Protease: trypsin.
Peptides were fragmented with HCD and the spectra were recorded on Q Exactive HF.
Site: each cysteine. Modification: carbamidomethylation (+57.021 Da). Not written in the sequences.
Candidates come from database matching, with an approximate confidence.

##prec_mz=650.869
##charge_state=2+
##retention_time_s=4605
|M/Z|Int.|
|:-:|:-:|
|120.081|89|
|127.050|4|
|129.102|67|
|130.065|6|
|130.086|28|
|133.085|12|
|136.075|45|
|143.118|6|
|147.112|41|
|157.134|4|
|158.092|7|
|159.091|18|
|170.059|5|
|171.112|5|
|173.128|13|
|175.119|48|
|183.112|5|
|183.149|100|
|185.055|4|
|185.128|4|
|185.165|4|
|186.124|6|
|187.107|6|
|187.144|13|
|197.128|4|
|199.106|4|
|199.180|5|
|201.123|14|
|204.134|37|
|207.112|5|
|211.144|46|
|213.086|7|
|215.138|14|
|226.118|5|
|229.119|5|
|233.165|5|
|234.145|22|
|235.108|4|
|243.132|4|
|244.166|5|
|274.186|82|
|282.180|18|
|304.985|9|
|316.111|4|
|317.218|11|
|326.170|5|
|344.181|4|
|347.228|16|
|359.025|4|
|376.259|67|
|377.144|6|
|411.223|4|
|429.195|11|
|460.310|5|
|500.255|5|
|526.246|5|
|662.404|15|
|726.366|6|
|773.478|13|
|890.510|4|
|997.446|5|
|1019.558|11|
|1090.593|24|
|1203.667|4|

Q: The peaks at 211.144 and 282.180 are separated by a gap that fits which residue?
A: Delta = 71.036; match: alanine (A) (residue mass 71.037).

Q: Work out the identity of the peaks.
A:
y1 +K	147.112
y2 +S	234.145
y3 +L	347.228
y4 +I	460.310
y6 +TT	662.404
y8 +DI	890.510
y9 +E	1019.558
y10 +A	1090.593
y11 +L	1203.667
b2 +PL	211.144
b3 +A	282.180
b4 +E	411.223
b5 +D	526.246
y1-H2O	129.102
y1-NH3	130.086
a2	183.149
int. AED	316.111
int. LAED	429.195

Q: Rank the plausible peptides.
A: PLAEDITTILSK 99%

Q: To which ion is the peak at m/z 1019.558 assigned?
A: Ion y9 is the peak at m/z 1019.558: the last 9 residues (EDITTILSK), charge 1+.

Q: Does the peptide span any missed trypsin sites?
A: None.

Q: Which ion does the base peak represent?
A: The ion observed at m/z 183.149 is a2. It represents the first 2 residues (PL), charge 1+, minus CO.

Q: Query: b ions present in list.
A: b2, b3, b4 and b5.